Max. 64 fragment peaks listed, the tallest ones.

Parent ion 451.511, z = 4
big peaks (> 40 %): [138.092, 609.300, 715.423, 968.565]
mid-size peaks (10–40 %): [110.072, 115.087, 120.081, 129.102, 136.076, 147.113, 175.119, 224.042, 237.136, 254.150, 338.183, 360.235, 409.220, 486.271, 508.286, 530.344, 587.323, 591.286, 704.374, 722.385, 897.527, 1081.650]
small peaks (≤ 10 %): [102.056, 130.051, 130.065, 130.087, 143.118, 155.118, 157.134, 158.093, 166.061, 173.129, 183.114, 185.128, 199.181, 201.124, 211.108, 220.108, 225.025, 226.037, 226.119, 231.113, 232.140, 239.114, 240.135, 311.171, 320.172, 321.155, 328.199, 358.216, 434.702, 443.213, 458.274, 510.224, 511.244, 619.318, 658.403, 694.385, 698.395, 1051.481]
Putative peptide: TGDLGFIRKGNLVVTGR, possible, 50%
Measured neutral mass: 1802.015 Da
Interpreted peaks:
120.081  imm F
158.093  y1-NH3
175.119  y1
232.140  y2
486.271  b9-NH3(2+)
591.286  b6
704.374  b7
1081.650  y10-H2O

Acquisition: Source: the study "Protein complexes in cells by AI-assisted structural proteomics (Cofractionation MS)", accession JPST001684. organism=Bacillus subtilis subsp. subtilis str. 168. Experimental condition: strain: 168. The digestion used trypsin. The mass spectrometer used for acquisition was Q Exactive.